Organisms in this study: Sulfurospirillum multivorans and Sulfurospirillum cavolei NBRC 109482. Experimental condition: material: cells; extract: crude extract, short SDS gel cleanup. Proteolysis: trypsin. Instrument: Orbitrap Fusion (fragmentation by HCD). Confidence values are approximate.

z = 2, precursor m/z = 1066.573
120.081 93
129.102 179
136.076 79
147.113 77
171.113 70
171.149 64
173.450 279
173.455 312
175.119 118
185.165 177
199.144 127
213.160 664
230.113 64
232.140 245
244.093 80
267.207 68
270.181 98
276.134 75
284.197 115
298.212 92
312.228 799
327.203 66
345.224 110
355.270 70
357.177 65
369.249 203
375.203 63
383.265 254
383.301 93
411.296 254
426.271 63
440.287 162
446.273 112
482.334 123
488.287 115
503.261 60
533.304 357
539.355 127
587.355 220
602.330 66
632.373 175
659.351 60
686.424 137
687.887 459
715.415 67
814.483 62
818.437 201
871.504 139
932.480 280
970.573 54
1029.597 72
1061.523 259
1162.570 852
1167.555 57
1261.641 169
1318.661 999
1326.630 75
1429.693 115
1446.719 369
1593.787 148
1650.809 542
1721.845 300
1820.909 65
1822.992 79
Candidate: IVVVAGFQGVTENGEVSTLGR
How sure: 0.99
Modifications: none
Monoisotopic mass: 2131.1273 Da
Matched intensity: 74%
Backbone bonds with an ion: 18 of 20
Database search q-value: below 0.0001
Protein: Aspartokinase (lysC, A0AA86AMN3)
Position in protein: 129-149
Order not shown by the fragments: I1-V2, G14-E15
Explained peaks: 120.08: Imm-F, 171.11: int VA, 171.15: int VV-CO, 175.12: y1, 185.17: a2, 199.14: int VV, 213.16: b2, 232.14: y2, 244.09: int EN, 270.18: int VVA, 276.13: int FQ, 298.21: int VVV, 312.23: b3, 327.20: int VVAG, 345.22: y3, 369.25: int VVVA, 375.20: int VAGF, 383.30: a4, 411.30: b4, 446.27: y4, 482.33: b5, 533.30: y5, 539.36: b6, 632.37: y6, 686.42: b7, 814.48: b8, 818.44: y8, 871.50: b9, 932.48: y9, 970.57: b10, 1061.52: y10, 1162.57: y11, 1261.64: y12, 1318.66: y13, 1429.69: y14-NH3, 1446.72: y14, 1593.79: y15, 1650.81: y16, 1721.85: y17, 1820.91: y18